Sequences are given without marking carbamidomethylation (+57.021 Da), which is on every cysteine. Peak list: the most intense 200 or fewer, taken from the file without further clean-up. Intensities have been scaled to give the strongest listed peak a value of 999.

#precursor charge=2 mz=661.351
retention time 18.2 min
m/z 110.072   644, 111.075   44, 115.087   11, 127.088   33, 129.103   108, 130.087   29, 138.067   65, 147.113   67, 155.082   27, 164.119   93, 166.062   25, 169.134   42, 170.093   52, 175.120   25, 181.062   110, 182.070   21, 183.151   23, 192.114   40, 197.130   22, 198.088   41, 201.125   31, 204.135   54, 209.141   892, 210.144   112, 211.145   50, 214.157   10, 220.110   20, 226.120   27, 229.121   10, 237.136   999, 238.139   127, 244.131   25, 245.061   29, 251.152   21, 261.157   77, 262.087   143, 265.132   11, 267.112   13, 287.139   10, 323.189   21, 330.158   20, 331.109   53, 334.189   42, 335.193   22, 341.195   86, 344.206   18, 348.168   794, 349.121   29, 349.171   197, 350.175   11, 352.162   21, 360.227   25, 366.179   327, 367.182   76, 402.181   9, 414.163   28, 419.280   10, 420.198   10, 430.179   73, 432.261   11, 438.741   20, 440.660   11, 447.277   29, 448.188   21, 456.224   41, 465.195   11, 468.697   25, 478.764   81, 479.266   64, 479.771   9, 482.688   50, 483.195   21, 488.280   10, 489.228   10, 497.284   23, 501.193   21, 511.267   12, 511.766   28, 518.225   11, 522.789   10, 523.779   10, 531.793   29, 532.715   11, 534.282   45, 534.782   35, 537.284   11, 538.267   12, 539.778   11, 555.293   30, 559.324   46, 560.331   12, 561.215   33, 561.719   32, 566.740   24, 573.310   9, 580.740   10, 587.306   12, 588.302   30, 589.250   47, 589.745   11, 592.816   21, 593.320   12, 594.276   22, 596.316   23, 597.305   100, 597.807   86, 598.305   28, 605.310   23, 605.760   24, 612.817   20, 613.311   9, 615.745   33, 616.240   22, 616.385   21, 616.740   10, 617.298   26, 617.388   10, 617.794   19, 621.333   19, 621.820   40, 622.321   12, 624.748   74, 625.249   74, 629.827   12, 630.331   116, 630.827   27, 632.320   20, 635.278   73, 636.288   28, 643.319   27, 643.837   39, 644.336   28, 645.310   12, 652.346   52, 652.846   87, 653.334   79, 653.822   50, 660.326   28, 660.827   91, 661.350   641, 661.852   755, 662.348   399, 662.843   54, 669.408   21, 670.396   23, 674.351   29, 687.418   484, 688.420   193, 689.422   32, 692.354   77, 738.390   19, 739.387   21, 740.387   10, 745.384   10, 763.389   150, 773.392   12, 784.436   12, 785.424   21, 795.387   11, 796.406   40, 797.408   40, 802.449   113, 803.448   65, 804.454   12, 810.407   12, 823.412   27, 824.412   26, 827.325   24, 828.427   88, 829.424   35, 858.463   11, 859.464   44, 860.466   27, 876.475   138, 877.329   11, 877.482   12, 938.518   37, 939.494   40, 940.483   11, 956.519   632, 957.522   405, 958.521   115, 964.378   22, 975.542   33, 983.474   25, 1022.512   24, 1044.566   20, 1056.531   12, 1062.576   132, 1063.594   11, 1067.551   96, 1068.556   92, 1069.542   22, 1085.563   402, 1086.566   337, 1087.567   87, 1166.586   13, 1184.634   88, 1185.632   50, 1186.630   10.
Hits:
1. HVEPGN(+0.98)AAIREK: 0.99
Molecular formula: C56H92N18O19
Monoisotopic mass: 1320.6786 Da
Explained intensity: 68%
From protein: Hydroxyacylglutathione hydrolase, mitochondrial (HAGH, Q16775)
Neutral mass: 1320.687 Da
Peak assignments: H immonium (110.072), H immonium M+1 (111.075), int. PG-CO (127.088), y1-H2O (129.103), y1-NH3 (130.087), y1 (147.113), int. PG (155.082), int. VE-CO (201.125), a2 (209.141), a2 M+1 (210.144), int. VE (229.121), b2 (237.136), b2 M+1 (238.139), b3-H2O (348.168), b3-H2O M+1 (349.171), b3-H2O M+2 (350.175), b3 (366.179), b3 M+1 (367.182), y3 (432.261), y9^2 (478.764), y9^2 M+1 (479.266), y9^2 M+2 (479.771), b10^2 (523.779), y10-H2O^2 (534.282), y10-H2O^2 M+1 (534.782), b11^2 (588.302), y11^2 (592.816), y11^2 M+1 (593.320), y5 (616.385), y5 M+1 (617.388), b6 (635.278), precursor-H2O^2 (652.346), precursor^2 (661.350), precursor^2 M+1 (661.852), precursor^2 M+2 (662.348), y6-H2O (669.408), y6-NH3 (670.396), y6 (687.418), y6 M+1 (688.420), y6 M+2 (689.422), y7-H2O (784.436), y7-NH3 (785.424), y7 (802.449), y7 M+1 (803.448), y7 M+2 (804.454), y8 (859.464), y8 M+1 (860.466), y9-H2O (938.518), y9-NH3 (939.494), y9 (956.519), y9 M+1 (957.522), y9 M+2 (958.521), y10-H2O (1067.551), y10-H2O M+1 (1068.556), y10 (1085.563), y10 M+1 (1086.566), y10 M+2 (1087.567), y11 (1184.634), y11 M+1 (1185.632), y11 M+2 (1186.630)

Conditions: Biological source: Homo sapiens. Proteomic profiling of purified human hepatocytes and the HepG2 hepatoma cell line. Runs appear to include lysate (L) and trypsin-digest (T) preparations across several sample batches. Enzymatic digestion was performed using trypsin. Fragmentation = HCD.